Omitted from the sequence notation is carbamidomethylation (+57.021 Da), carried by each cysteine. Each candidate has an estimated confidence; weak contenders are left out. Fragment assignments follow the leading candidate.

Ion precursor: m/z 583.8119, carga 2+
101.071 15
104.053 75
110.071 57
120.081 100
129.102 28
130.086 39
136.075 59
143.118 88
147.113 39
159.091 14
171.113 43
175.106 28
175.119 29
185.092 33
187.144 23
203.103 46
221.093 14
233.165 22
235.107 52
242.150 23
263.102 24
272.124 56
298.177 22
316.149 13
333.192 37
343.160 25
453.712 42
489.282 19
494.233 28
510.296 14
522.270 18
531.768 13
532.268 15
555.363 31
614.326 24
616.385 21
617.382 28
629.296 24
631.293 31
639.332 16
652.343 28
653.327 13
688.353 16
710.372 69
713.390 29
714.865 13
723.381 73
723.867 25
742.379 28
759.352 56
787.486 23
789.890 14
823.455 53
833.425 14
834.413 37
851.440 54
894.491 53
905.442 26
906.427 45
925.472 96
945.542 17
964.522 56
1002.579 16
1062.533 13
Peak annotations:
147.113  y_1+ +K
333.192  y_2+ +W
489.282  y_4+ +GV
652.343  y_5+ +Y
723.381  y_6+ +A
851.440  y_7+ +Q
964.522  y_8+ +L
203.103  b_2+ +TT
129.102  y_1-H2O+
130.086  y_1-NH3+
834.413  y_7-NH3+
185.092  b_2-H2O+
298.177  b_3-H2O+
175.106  a_2+
101.071  Q immonium
136.075  Y immonium
159.091  W immonium
Candidates:
* TTLQAYGVWK - firm
Molecular formula: C55H83N13O15; Matched intensity: 29%; Cleavages seen: 7 of 9; Neutral mass: 1165.609 Da; Order taken from the database: G7-V8
Probable co-eluting peptide: GLMAAEIHPDVPSPASR, charge 3, m/z 583.30; its peaks: b_2+ 171.113, y_1+ 175.119, y_6+ 614.326, y_7+ 713.390, y_9+ 925.472, y_10+ 1062.533

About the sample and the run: The peptides result from digestion with trypsin. Acquired on Orbitrap Exploris 480 with HCD.